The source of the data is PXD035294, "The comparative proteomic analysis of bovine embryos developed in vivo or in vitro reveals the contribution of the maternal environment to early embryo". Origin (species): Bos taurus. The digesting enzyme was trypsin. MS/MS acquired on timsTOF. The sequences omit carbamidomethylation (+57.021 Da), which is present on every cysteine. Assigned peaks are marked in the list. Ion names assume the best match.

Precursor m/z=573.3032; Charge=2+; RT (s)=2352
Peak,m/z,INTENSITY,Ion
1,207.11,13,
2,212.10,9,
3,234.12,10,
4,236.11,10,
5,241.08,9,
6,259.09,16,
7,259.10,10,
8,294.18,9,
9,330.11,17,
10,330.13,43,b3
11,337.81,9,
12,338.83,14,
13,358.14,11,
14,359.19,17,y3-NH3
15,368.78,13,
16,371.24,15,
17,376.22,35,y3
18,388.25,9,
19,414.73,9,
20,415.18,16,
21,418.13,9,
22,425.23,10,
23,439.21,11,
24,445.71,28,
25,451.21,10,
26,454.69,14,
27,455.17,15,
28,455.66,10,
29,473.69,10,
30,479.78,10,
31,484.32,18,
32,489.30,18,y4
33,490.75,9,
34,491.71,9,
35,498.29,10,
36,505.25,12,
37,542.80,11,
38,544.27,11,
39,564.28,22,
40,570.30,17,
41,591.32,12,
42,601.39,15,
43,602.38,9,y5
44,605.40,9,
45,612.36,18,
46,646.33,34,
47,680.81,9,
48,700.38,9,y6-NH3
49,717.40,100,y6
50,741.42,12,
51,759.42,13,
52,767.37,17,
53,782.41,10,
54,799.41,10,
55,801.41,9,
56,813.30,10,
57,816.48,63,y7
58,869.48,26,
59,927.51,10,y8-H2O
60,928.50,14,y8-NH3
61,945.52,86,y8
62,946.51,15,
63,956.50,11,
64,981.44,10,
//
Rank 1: AEEVDLLQTK, probability 0.99
Mods: none
Elemental formula: C49H84N12O19
Calculated monoisotopic mass: 1144.5976 Da
Precursor mass error: -5.0 ppm
Protein: Structural maintenance of chromosomes protein (SMC2, F1MY41)
Observed mass: 1144.592 Da
Order taken from the database: A1-E2, Q8-K10